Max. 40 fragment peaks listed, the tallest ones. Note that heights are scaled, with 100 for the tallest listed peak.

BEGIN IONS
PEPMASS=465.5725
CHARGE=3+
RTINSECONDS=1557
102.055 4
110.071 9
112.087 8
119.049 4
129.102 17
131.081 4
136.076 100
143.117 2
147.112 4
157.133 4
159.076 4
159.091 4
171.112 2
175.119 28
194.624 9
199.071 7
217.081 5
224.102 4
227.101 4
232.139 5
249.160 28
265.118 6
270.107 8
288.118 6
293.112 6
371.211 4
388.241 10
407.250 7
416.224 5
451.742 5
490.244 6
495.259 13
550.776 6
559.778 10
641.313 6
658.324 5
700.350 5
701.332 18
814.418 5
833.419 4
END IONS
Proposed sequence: LYESALGGTDGRR 99%
Monoisotopic mass: 1393.6950 Da | Backbone bonds with an ion: 7 of 12 | Precursor neutral mass: 1393.696 Da | Residues whose order the peaks leave open: L6-D10, G11-R12
Explained peaks: 102.055 is E immonium | 112.087 is R-17 immonium | 131.081 is int SA-28 | 136.076 is Y immonium | 143.117 is int LG-28 | 159.076 is int SA | 171.112 is int LG | 175.119 is y1 | 194.624 is y3(2+) | 199.071 is int ES-18 | 217.081 is int ES | 249.160 is a2 | 265.118 is int YE-28 | 270.107 is int ESA-18 | 288.118 is int ESA | 293.112 is int YE | 371.211 is y3-17 | 388.241 is y3 | 416.224 is y8(2+) | 451.742 is y9(2+) | 495.259 is y10(2+) | 550.776 is y11-18(2+) | 559.778 is y11(2+) | 641.313 is y12(2+) | 700.350 is y7-18 | 701.332 is y7-17 | 814.418 is y8-17

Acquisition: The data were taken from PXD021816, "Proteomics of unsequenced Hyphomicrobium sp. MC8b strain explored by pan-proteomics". The sample was prepared from Hyphomicrobium sp. MC8b. The sample: strain: MC8b; material: cells; medium: mineral minimal medium; time: exponential phase; genome: PRJEB40967. The peptides come from proteins digested with trypsin. The peptides were measured on Q Exactive HF.